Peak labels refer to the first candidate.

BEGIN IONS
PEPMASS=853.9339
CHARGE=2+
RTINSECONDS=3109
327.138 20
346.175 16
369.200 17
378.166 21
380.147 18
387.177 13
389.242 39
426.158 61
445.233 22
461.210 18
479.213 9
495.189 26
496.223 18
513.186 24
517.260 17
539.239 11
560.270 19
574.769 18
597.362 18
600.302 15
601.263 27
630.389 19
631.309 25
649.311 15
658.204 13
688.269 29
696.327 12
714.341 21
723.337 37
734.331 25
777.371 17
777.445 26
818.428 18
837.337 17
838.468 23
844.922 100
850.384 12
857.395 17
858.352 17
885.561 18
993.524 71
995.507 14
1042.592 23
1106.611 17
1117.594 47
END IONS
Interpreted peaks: 389.242 = y3 | 630.389 = y5 | 777.445 = y6 | 993.524 = y8 | 1106.611 = y9 | 601.263 = b6 | 714.341 = b7 | 445.233 = y7-17(2+) | 426.158 = b4-17 | 513.186 = b5-17 | 696.327 = b7-18 | 844.922 = p-18(2+)
Potential peptides: {"QQADSALSEFLQEIK": "90%"}
Modified residues: none
Formula: C74H119N19O27
Precursor error: +0.6 ppm
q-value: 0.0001
Measured neutral mass: 1705.853 Da

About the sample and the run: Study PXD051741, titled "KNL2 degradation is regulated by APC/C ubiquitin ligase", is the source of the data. Derived from Arabidopsis thaliana. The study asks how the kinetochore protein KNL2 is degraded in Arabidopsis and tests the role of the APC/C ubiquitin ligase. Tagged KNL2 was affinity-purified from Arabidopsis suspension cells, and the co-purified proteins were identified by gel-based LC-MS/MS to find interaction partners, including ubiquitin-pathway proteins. Experimental condition: extract: IgG bead affinity purification, in-gel tryptic digest. Enzyme used for proteolysis: trypsin. The spectra were recorded on maXis.